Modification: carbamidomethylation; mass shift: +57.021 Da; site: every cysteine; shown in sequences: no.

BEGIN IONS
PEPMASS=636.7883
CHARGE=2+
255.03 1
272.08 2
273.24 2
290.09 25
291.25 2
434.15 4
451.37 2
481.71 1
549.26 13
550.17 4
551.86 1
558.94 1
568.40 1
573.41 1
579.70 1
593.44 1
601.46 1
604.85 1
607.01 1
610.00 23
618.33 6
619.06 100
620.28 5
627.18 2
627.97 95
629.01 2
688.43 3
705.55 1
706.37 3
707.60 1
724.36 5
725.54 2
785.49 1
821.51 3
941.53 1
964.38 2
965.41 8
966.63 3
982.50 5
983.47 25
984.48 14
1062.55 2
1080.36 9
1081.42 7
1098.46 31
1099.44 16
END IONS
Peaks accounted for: 627.97 parent-H2O++; 1098.46 b9; 983.47 b8; 290.09 y2; 1099.44 b9 iso1; 984.48 b8 iso1; 549.26 b5; 1080.36 b9-H2O; 965.41 b8-H2O; 724.36 y5; 434.15 b4; 821.51 y6-H2O; 706.37 y5-H2O; 688.43 b6-NH3; 273.24 y2-NH3; 725.54 y5 iso1
Proposed peptides:
1. YGGRDRYDDR 0.99
PTMs: none
Elemental formula: C52H77N19O19
Theoretical neutral mass: 1271.5643 Da
Error: -1.8 ppm
Matched intensity: 58%
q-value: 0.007
From protein: Eukaryotic translation initiation factor 4B (Eif4b, Q8BGD9)
Residues: 252-261
Taxon: Mus musculus
Observed mass: 1271.562 Da
Residues whose order the peaks leave open: Y1-R4, R6-D8

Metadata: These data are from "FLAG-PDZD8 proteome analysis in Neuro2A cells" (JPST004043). Source organism: Mus musculus. Sample conditions: strain: Neuro2A; material: anti-FLAG immunoprecipitate from whole cell extract; extract: anti-FLAG affinity purification, SDS-PAGE. Protease used: trypsin. The measurements were made on LTQ Orbitrap. Fragments were measured at unit resolution, so match them within 0.5 m/z.